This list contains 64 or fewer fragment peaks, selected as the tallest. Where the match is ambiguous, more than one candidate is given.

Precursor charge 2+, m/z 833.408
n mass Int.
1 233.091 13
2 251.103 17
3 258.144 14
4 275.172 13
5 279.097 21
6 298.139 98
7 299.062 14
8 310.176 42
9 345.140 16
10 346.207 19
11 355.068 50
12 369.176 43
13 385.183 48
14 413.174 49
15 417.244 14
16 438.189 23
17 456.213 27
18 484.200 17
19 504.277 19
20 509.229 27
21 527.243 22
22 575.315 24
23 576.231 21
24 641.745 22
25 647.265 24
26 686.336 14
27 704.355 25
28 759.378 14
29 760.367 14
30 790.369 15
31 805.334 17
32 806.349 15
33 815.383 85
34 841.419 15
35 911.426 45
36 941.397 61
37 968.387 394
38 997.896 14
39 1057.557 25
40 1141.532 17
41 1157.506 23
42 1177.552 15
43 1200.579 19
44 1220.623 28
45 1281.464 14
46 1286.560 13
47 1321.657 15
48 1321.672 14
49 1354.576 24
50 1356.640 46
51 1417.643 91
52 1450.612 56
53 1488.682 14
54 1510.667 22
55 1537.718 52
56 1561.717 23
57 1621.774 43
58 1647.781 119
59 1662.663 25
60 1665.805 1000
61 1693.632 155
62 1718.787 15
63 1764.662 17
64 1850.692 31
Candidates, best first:
1. TNETYGKLEAVQYK with a sodium ion in place of a proton (+21.982 Da); the site is not settled - 40%
2. anything else - 60%
Neutral mass: 1664.801 Da
Peak assignments:
- 1665.805: prec
- 1356.640: b12
- 310.176: y2
- 1220.623: y10
- 1057.557: y9
- 345.140: b3
- 1321.672: y11
- 760.367: b13++

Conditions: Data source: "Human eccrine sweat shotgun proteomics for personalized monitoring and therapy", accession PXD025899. Taxonomy: Homo sapiens. Experimental condition: material: eccrine sweat; clinical group: healthy. Proteolysis was carried out with trypsin. Note that the instrument was Q Exactive Plus. Note that fragments of known charge are reported as if singly charged.